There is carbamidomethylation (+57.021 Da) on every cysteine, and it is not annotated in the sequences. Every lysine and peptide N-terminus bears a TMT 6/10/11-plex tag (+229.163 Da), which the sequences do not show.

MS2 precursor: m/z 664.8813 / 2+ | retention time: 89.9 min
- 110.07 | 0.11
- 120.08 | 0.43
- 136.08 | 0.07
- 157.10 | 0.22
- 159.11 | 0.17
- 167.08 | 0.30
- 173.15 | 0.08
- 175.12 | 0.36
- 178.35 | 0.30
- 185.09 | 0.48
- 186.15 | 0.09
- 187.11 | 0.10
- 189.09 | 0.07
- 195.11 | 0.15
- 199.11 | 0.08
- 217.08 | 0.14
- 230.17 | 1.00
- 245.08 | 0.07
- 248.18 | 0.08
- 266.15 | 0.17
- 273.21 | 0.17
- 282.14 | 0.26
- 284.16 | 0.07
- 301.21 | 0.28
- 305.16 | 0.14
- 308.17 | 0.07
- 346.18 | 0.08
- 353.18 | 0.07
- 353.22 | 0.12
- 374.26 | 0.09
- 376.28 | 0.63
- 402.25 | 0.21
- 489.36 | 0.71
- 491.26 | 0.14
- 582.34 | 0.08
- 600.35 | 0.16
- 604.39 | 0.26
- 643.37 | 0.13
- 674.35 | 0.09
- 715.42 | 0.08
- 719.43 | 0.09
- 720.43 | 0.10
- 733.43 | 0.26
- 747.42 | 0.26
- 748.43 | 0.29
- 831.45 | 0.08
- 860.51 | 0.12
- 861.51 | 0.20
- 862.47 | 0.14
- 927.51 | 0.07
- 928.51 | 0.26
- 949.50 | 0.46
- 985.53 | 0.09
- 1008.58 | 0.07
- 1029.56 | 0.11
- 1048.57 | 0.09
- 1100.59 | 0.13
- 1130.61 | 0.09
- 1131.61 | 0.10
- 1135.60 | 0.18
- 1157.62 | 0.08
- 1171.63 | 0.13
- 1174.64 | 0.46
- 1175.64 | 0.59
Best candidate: ATPTFLFFR [99%]
Modifications: only the fixed ones
Calculated monoisotopic mass: 1327.7491 Da
Precursor error: -0.8 ppm
Matched intensity: 27%
Bond coverage: 6 of 8
Marked peaks: y_1 at 175.12, y_4 at 582.34, y_7 at 927.51, b_1 at 301.21, b_2 at 402.25, b_4 at 600.35, b_5 at 747.42, b_6 at 860.51, y_2-NH3 at 305.16, a_1 at 273.21, a_2 at 374.26, a_5 at 719.43, Imm-F at 120.08, whole tag at 230.17

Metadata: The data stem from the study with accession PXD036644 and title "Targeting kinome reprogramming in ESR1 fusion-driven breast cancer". Species listed for the study: Homo sapiens and Mus musculus. Digested with trypsin. Spectra were acquired by HCD fragmentation; the instrument was LTQ Orbitrap.